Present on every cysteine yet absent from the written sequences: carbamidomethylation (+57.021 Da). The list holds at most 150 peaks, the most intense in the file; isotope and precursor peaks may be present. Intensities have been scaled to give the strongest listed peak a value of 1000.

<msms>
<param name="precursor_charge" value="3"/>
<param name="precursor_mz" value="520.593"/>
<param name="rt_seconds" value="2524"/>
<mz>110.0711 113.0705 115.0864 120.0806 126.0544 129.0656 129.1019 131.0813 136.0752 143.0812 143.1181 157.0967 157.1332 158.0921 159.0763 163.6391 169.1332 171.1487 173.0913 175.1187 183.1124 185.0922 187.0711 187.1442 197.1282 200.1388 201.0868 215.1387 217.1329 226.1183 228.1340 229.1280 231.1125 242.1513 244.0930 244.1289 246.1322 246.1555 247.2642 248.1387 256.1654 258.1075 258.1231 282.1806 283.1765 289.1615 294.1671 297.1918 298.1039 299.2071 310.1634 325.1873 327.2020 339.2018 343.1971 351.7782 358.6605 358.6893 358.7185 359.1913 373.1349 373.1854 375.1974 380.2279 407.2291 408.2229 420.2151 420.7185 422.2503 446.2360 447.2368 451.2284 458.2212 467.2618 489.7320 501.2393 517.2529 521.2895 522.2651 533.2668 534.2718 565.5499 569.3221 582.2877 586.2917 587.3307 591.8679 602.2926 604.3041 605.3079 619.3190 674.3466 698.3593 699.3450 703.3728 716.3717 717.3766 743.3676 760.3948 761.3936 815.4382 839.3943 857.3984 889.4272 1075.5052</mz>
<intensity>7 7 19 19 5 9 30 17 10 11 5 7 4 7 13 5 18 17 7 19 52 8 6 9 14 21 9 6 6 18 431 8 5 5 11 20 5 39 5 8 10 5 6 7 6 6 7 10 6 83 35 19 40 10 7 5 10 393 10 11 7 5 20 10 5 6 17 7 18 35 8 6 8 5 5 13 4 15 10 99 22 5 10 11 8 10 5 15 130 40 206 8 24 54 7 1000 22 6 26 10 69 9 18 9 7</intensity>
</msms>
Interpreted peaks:
604.3041,y6
533.2668,y5
605.3079,y6 iso1
246.1555,y2
446.2360,y4
760.3948,y8
534.2718,y5 iso1
375.1974,y3
244.1289,b3
175.1187,y1
115.0864,a2
226.1183,b3-H2O
857.3984,b9
143.0812,b2
582.2877,b6-H2O
761.3936,y8 iso1
339.2018,b4-H2O
839.3943,b9-H2O
447.2368,y4 iso1
586.2917,y6-H2O
229.1280,y2-NH3
158.0921,y1-NH3
703.3728,y7
1075.5052,y11
743.3676,y8-NH3
467.2618,b5-H2O
Best hit: AATLQDAEGVASAEAR
Estimated confidence: 99%
Modifications: none
Intensity explained: 17%
Bond coverage: 11 of 15
Source protein: Seed maturation protein PM24 (PM24, Q9SEL0)
Protein positions: 217-232
Taxon: Glycine max
Precursor neutral mass: 1558.757 Da

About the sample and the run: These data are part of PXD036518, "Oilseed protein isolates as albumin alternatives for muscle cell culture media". Conditions of this sample: organism: Glycine max; material: soybean protein isolate; extract: alkaline extraction, acid precipitation, soluble at pH 7.2, ultrafiltration 3 kDa. Digestion enzyme: trypsin. MS/MS on Orbitrap Exploris 480, fragmentation by HCD.